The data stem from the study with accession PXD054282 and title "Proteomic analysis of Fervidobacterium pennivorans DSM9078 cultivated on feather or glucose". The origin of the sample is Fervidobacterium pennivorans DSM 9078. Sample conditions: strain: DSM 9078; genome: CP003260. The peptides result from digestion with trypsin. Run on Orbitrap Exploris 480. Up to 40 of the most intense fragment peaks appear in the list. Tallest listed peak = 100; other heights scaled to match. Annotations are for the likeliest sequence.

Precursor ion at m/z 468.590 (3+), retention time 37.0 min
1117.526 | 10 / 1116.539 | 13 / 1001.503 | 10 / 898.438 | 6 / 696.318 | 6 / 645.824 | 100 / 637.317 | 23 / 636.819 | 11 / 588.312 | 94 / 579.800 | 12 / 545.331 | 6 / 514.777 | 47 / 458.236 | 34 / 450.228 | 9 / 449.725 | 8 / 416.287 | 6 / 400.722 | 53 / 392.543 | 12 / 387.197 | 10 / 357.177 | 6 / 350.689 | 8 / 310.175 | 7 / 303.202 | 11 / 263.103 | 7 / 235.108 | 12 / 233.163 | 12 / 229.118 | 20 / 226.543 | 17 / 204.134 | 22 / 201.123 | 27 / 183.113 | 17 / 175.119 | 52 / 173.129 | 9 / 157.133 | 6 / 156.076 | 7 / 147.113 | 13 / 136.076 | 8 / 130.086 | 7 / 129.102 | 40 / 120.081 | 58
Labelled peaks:
129.102 y1-H2O
130.086 y1-NH3
147.113 y1
204.134 y2
303.202 y3
416.287 y4
545.331 y5
Top hit: KMKDELNELVGK
Match probability: 0.90
Mods: none; Formula: C60H106N16O20S; Matched intensity: 13%; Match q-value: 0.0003; Species: Fervidobacterium pennivorans; Neutral mass: 1402.748 Da